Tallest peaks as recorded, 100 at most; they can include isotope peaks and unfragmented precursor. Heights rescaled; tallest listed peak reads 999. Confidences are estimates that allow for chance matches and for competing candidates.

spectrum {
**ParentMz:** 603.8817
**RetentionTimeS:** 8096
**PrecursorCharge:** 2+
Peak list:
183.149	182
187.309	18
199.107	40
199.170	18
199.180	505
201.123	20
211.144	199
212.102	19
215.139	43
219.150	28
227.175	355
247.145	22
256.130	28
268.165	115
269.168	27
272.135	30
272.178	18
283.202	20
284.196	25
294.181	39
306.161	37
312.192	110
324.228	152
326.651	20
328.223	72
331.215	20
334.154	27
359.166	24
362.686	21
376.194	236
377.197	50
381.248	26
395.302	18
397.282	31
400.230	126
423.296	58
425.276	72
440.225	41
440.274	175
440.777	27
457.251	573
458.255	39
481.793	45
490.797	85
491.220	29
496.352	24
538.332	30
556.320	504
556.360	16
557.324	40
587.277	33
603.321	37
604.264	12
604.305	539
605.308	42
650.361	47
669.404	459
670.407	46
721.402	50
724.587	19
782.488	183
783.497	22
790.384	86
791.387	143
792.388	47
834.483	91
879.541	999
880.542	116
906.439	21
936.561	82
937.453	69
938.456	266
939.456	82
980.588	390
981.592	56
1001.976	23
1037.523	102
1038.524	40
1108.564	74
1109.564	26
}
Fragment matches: 183.149: internal PL-CO, 199.107: internal TP, 199.180: a2, 211.144: internal PL, 215.139: internal IT, 227.175: b2, 294.181: internal ITP-H2O, 312.192: internal ITP, 324.228: internal PLL, 328.223: b3, 397.282: a4, 400.230: y4, 423.296: internal PLLV, 425.276: b4, 440.225: y5-NH3, 440.274: y9^2+, 440.777: y9^2+ 13C, 457.251: y5, 458.255: y5 13C, 481.793: y10-H2O^2+, 490.797: y10^2+, 538.332: y11-H2O^2+, 556.320: y6, 557.324: y6 13C, 669.404: y7, 670.407: y7 13C, 782.488: y8, 783.497: y8 13C, 879.541: y9, 880.542: y9 13C, 980.588: y10, 981.592: y10 13C
Rank 1: LITPLLVGPAGR
Confidence: high
Calculated monoisotopic mass: 1205.7496 Da | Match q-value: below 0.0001 | From protein: Phosphate acetyl/butyryltransferase family protein (CT1085, Q8KDG5) | Location: 66-77 | Order not shown by the fragments: P9-R12

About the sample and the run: Origin (species): Chlorobaculum tepidum TLS. Experimental condition: material: whole cell lysate; time: 40 hours post incubation. Enzymatic digestion was performed using trypsin. Spectra were acquired by HCD fragmentation.